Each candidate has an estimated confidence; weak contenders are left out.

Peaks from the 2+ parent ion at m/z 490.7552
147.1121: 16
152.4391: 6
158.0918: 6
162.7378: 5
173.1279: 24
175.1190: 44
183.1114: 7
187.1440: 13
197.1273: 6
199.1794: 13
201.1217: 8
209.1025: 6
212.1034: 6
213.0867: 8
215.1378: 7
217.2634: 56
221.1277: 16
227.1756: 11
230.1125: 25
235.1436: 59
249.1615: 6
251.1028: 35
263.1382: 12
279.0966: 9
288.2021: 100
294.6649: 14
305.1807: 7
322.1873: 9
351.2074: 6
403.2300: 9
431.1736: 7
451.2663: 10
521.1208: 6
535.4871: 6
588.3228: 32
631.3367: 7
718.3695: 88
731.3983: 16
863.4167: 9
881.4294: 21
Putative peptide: VYSLDDIR
Match confidence: 99%
Modifications: none; Calculated mass: 979.4975 Da; Error: -1.6 ppm; Matched intensity: 58%; Cleavages seen: 6 of 7; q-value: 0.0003; Protein: DNA replication licensing factor MCM6 (MCM6, Q14566); Residues: 566-573; Stretches of unproven order: L4-D5
What each peak is: y1 +R (175.12) | y2 +I (288.20) | y3 +D (403.23) | y5 +LD (631.34) | y6 +S (718.37) | y7 +Y (881.43) | b2 +VY (263.14) | y1-NH3 (158.09) | y7-H2O (863.42) | a2 (235.14) | internal SL-CO (173.13) | internal SL-H2O (183.11) | internal SL (201.12) | internal YS (251.10) | internal SLDD (431.17)

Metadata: The origin of the sample is Homo sapiens. Conditions of this sample: material: cells; extract: streptavidin pull-down of biotinylated proteins. Enzyme: trypsin. Instrument: Q Exactive HF. The peak lists were processed by MaxQuant, which moves fragments of known charge to their 1+ m/z.